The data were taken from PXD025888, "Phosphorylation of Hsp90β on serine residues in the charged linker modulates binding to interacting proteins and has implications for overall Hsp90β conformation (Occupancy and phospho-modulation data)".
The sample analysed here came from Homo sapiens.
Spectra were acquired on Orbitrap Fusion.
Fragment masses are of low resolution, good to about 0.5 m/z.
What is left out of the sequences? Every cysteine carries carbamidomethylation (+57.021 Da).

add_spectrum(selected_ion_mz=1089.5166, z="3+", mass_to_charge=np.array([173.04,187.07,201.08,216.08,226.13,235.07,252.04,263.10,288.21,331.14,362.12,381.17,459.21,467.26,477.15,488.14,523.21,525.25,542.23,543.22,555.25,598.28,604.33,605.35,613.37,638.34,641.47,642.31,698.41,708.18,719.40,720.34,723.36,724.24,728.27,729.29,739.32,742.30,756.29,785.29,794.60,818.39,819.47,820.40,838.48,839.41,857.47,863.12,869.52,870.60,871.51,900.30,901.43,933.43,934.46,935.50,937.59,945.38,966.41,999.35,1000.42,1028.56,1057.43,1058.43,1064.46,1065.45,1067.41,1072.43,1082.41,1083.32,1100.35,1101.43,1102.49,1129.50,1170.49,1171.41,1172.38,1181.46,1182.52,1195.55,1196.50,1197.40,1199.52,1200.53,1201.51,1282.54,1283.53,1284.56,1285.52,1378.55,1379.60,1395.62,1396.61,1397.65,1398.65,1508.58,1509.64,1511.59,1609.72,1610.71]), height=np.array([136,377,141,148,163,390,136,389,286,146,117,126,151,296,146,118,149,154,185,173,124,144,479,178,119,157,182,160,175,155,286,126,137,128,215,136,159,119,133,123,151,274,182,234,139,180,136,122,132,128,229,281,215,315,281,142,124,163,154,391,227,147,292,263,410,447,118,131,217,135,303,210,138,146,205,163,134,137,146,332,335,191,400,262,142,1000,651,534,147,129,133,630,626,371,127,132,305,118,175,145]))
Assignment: MMVDK[Label:13C(6)15N(2)]DGDVTVTNDGATILSMMDVDHQIAK[Label:13C(6)15N(2)]
ID confidence: 99%
Elemental formula: C122[13C]12H224N32[15N]4O49S4 | Explained intensity: 52% | Backbone bonds with an ion: 23 of 29 | Protein match: T-complex protein 1 subunit epsilon (CCT5, P48643) | Organism: Homo sapiens | Measured neutral mass: 3265.528 Da
Annotation: 226.13 (y2) | 235.07 (a2) | 263.10 (b2) | 362.12 (b3) | 467.26 (y4) | 477.15 (b4) | 598.28 (y10++) | 604.33 (y5) | 605.35 (y5 isotope) | 613.37 (b5) | 698.41 (y12++) | 719.40 (y6) | 720.34 (y6 isotope) | 728.27 (b6) | 785.29 (b7) | 818.39 (y7) | 819.47 (y7 isotope) | 820.40 (b16-H2O++) | 869.52 (y16++) | 900.30 (b8) | 933.43 (y8) | 999.35 (b9) | 1000.42 (b9 isotope) | 1064.46 (y9) | 1072.43 (a10) | 1082.41 (b10-H2O) | 1083.32 (b10-H2O isotope) | 1100.35 (b10) | 1101.43 (b10 isotope) | 1181.46 (b11-H2O) | 1182.52 (b11-NH3) | 1195.55 (y10) | 1199.52 (b11) | 1200.53 (b11 isotope) | 1282.54 (y11) | 1283.53 (y11 isotope) | 1395.62 (y12) | 1396.61 (y12 isotope) | 1508.58 (y13) | 1511.59 (b14-H2O) | 1609.72 (y14) | 1610.71 (y14 isotope)